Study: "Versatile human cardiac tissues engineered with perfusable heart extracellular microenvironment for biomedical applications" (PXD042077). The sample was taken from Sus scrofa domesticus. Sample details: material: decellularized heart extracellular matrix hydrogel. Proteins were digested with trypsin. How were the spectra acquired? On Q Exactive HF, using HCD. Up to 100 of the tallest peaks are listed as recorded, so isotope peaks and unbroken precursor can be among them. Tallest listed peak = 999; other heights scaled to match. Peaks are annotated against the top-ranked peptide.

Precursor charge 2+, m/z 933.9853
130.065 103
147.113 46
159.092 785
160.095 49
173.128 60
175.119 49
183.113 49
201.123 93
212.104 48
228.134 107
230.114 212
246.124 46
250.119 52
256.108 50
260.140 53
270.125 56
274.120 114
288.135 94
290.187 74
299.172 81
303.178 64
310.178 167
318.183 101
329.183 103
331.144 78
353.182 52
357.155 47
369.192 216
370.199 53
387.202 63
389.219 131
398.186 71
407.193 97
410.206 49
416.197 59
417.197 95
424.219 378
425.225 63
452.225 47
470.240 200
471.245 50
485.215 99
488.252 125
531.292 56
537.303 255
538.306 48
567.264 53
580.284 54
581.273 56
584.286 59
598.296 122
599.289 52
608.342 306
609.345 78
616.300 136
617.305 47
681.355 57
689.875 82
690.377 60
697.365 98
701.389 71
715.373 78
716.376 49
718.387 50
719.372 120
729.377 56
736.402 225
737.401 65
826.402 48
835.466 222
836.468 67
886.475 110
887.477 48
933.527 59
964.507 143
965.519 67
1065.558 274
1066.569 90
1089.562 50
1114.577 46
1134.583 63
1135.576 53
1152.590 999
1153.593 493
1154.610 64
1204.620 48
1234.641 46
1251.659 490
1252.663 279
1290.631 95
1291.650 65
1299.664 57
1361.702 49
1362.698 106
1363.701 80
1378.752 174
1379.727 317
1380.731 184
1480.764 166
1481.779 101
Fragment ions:
y1 +K 147.113
y2 +Y 310.178
y3 +N 424.219
y4 +L 537.303
y5 +A 608.342
y6 +Q 736.402
y7 +V 835.466
y8 +E 964.507
y9 +T 1065.558
y10 +S 1152.590
y11 +V 1251.659
y12 +Q 1379.727
y13 +T 1480.764
b2 +LS 201.123
b3 +W 387.202
b4 +T 488.252
b6 +QV 715.373
y3-NH3 407.193
y6-NH3 719.372
y10-H2O 1134.583
y11-NH3 1234.641
y12-H2O 1361.702
y12-NH3 1362.698
y12-H2O²⁺ 681.355
b2-H2O 183.113
b3-H2O 369.192
b4-H2O 470.240
b5-H2O 598.296
b5-NH3 599.289
b6-H2O 697.365
a2 173.128
int. TQ-H2O 212.104
int. QV 228.134
int. TQ 230.114
int. SW-CO 246.124
int. SW-H2O 256.108
int. WT-CO 260.140
int. WT-H2O 270.125
int. SW 274.120
int. WT 288.135
int. VQA 299.172
int. TQV 329.183
int. VSTE 417.197
imm W 159.092
imm W 13C 160.095
b3-H2O 13C 370.199
y3 13C 425.225
b4-H2O 13C 471.245
y4 13C 538.306
y5 13C 609.345
b6 13C 716.376
y6 13C 737.401
y7 13C 836.468
y8 13C 965.519
y9 13C 1066.569
y10 13C 1153.593
y11 13C 1252.663
y12-NH3 13C 1363.701
y12 13C 1380.731
y13 13C 1481.779
Rank 1: LSWTQVSTEVQALNYK, probability 99%
Calculated mass: 1865.9523 Da | Precursor error: +2.0 ppm | Intensity explained: 77% | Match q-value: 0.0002